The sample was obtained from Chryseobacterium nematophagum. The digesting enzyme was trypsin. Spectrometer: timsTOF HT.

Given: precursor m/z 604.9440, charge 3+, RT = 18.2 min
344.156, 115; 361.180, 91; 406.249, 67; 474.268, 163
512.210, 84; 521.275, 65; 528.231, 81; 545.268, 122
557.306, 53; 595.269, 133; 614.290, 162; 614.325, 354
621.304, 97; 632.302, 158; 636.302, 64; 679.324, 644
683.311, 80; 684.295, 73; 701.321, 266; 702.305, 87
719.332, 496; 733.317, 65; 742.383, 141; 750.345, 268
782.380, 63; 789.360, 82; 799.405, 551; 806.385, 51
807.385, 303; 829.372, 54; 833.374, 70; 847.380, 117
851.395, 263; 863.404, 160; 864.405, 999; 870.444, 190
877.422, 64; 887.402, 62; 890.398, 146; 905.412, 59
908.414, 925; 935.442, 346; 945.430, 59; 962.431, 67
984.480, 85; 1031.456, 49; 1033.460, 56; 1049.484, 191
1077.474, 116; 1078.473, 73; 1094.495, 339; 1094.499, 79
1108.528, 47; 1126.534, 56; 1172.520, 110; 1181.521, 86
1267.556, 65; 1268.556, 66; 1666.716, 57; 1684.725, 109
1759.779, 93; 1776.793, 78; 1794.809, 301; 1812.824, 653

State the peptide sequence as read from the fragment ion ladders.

The precursor ion at m/z 604.9440 carries charge 3+, so its neutral mass is 1811.810 Da.

y ladder from the C-terminus, baseline water + proton = 19.018:
y? 406.249: +387.231 = a gap (residues unknown)
y? 521.275: +115.026 = D
y? 636.302: +115.027 = D
y? 750.345: +114.043 = N
y? 851.395: +101.050 = T
y? 908.414: +57.019 = G
y? 1094.495: +186.081 = W
y? 1181.521: +87.026 = S
y? 1268.556: +87.035 = S
y? 1684.725: +416.169 = a gap (residues unknown)
Spacing between the final y ion and MH+: 128.09 = K

b ladder from the N-terminus, baseline proton = 1.007:
b? 545.268: +544.261 = a gap (residues unknown)
b? 632.302: +87.034 = S
b? 719.332: +87.030 = S
b? 905.412: +186.080 = W
b? 962.431: +57.019 = G
b? 1666.716: +704.285 = a gap (residues unknown)
The whole peptide (MH+ - H2O) lies 128.09 above the last b ion, matching K

Joining the ladders at b 1666.716 and y 406.249: 259.14 = a gap consistent with K + M

That gives K<416.169>SSWGTNDD<259.14>K; these steps do not settle the rest.

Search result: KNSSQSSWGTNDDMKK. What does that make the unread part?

Gap 416.169 -> NSSQ (416.166)
Gap 259.14 -> MK (259.135)
Total: 1811.811 Da calculated, 1811.810 Da from the precursor.

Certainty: very strong
Fragment assignments: 406.249 [y3], 521.275 [y4], 545.268 [b5], 614.290 [b6-H2O], 632.302 [b6], 636.302 [y5], 701.321 [b7-H2O], 702.305 [b7-NH3], 719.332 [b7], 733.317 [y6-NH3], 750.345 [y6], 851.395 [y7], 877.422 [a8], 887.402 [b8-H2O], 890.398 [y8-H2O], 905.412 [b8], 908.414 [y8], 962.431 [b9], 1077.474 [y9-NH3], 1078.473 [y9-NH3 isotope], 1094.495 [y9], 1181.521 [y10], 1268.556 [y11], 1666.716 [b15], 1684.725 [y15], 1812.824 [p]
Likely interfering peptide: GTNAGQGM[+15.9949]LEGR (2+, m/z 603.78): 344.156 [b4], 361.180 [y3], 474.268 [y4], 621.304 [y5], 806.385 [y7], 863.404 [y8]